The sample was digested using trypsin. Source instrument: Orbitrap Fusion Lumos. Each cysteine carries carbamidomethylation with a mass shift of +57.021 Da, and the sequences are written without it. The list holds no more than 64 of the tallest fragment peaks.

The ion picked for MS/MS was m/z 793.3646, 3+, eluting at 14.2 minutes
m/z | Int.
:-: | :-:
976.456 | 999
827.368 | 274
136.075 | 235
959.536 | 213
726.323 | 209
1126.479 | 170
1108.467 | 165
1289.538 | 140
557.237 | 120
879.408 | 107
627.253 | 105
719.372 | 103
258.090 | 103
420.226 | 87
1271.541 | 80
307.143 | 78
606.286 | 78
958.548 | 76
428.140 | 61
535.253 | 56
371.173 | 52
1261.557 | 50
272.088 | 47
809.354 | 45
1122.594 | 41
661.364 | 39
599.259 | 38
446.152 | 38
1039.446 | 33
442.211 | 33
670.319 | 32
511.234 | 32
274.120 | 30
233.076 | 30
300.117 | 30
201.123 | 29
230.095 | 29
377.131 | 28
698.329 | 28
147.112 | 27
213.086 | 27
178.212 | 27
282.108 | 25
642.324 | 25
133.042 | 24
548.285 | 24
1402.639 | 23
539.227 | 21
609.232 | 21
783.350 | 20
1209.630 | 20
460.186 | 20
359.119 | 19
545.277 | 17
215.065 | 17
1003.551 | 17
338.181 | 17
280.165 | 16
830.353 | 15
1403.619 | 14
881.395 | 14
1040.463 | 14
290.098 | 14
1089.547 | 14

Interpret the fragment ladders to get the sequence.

Precursor: m/z 793.3646; charge: 3+; neutral mass: 2377.072 Da.

y ions, from the C-terminus, starting at water plus a proton (19.018):
y1 147.112: +128.094 = K
y2 307.143: +160.031 = C(+57.02)
y3 420.226: +113.083 = L/I
y4 535.253: +115.027 = D
y5 606.286: +71.033 = A
y6 719.372: +113.086 = L/I
y7 879.408: +160.036 = C(+57.02)
y8 976.456: +97.048 = P
y9 1089.547: +113.091 = L/I
From the end of the y ladder to the whole peptide (MH+): 1288.53 = a gap of unknown composition

b ladder, read from the N-terminal end, beginning with a proton (1.007):
b? 627.253: +626.246 = a gap of unknown composition
b? 726.323: +99.070 = V
b? 827.368: +101.045 = T
b? 1039.446: +212.078 = a gap that could be D + P
b? 1126.479: +87.033 = S
b? 1289.538: +163.059 = Y
b? 1402.639: +113.101 = L/I

From these steps alone: <gap 626.246>VT<gap 212.078>SYLPCLADLCK. Each L may be isoleucine.

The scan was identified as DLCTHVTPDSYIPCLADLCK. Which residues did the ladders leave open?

The gap of 626.246 is DLC(+57.02)TH, calculated 626.248.
The gap of 212.078 is PD, calculated 212.080.
Total: 2377.075 Da calculated, 2377.072 Da from the precursor.

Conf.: 99%
Assignments:
133.042 C(cam) immonium
136.075 Y immonium
147.112 y1
201.123 a2
213.086 int PD
230.095 int PC-CO
258.090 int PC
274.120 int LC
282.108 int PDS-H2O
300.117 int PDS
307.143 y2
338.181 int THV
371.173 int IPC
420.226 y3
442.211 int PCLA
460.186 int CLAD
535.253 y4
545.277 y9²⁺
557.237 int PCLAD
599.259 a5
606.286 y5
627.253 b5
670.319 y11²⁺
698.329 a6
719.372 y6
726.323 b6
809.354 b7-H2O
827.368 b7
830.353 b14²⁺
879.408 y7
976.456 y8
1039.446 b9
1089.547 y9
1108.467 b10-H2O
1126.479 b10
1271.541 b11-H2O
1289.538 b11
1402.639 b12